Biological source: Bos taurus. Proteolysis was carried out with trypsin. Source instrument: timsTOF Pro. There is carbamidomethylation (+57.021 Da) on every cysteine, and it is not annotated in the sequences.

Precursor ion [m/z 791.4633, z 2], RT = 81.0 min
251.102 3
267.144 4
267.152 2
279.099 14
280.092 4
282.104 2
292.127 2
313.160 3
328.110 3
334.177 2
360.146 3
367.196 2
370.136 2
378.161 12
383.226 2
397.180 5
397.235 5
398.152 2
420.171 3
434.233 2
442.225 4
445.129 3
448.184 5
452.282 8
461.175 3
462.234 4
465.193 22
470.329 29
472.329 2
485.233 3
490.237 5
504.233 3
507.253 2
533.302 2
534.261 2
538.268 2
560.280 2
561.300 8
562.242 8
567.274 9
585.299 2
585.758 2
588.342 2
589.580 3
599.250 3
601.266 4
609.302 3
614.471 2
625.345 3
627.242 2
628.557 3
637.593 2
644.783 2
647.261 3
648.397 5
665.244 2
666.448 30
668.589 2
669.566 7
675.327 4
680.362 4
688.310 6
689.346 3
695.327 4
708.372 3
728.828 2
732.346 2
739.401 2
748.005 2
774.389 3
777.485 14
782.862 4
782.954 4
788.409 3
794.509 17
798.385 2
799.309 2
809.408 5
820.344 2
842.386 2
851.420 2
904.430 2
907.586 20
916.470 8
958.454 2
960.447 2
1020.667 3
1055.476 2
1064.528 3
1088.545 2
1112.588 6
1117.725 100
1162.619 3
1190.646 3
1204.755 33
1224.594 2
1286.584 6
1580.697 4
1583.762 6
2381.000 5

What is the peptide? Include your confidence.
YDVSPIIQPVPILK [0.99]

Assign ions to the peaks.
- 251.10: a2
- 279.10: b2
- 360.15: b3-H2O
- 378.16: b3
- 452.28: int PIIQ
- 465.19: b4
- 470.33: y4
- 562.24: b5
- 648.40: int PIIQPV
- 666.45: y6
- 675.33: b6
- 777.49: y7-NH3
- 782.95: prec-NH3^2+
- 788.41: b7
- 794.51: y7
- 907.59: y8
- 916.47: b8
- 1020.67: y9
- 1112.59: b10
- 1117.73: y10
- 1204.76: y11

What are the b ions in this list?
b2, b3, b4, b5, b6, b7, b8 and b10.

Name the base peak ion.
m/z 1117.725, ion y10, the last 10 residues (PIIQPVPILK), charge 1+.

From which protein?
Ubiquitin carboxyl-terminal hydrolase 8 (USP8, Q0IIM6), residues 388 to 401.

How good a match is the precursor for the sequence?
The computed m/z is 791.4662; the error is therefore -3.6 ppm.